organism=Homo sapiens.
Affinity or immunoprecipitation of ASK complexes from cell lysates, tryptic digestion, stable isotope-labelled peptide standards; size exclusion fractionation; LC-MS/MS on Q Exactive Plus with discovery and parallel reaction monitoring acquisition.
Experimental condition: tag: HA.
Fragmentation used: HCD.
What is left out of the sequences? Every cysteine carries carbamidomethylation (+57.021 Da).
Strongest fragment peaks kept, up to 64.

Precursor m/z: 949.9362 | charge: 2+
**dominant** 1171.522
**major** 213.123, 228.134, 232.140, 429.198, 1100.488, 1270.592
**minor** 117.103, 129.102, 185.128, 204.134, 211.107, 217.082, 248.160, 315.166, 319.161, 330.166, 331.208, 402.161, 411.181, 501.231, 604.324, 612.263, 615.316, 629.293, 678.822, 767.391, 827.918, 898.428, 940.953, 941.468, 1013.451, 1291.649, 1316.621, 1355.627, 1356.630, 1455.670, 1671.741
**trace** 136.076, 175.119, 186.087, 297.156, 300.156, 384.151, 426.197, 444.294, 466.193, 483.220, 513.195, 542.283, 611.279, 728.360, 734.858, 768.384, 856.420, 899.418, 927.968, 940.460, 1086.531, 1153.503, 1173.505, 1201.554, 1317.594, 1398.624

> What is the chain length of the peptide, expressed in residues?
17 amino acid residues.

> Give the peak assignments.
175.119 -> y1 | 232.140 -> y2 | 331.208 -> y3 | 444.294 -> y4 | 604.324 -> y5 | 767.391 -> y6 | 898.428 -> y7 | 1013.451 -> y8 | 1100.488 -> y9 | 1171.522 -> y10 | 1270.592 -> y11 | 1455.670 -> y13 | 1671.741 -> y15 | 228.134 -> b2 | 315.166 -> b3 | 501.231 -> b5 | 629.293 -> b6 | 728.360 -> b7 | 1153.503 -> y10-H2O | 211.107 -> b2-NH3 | 297.156 -> b3-H2O | 426.197 -> b4-H2O | 483.220 -> b5-H2O | 611.279 -> b6-H2O | 612.263 -> b6-NH3 | 186.087 -> int. GQ | 217.082 -> int. SE | 402.161 -> int. QSEG | 136.076 -> imm Y

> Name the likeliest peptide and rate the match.
VQSEGQVASDMYCLVGR [90%]

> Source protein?
Mitogen-activated protein kinase kinase kinase 5 (MAP3K5, Q99683), residues 379 to 395.

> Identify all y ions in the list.
y1, y2, y3, y4, y5, y6, y7, y8, y9, y10, y11, y13 and y15.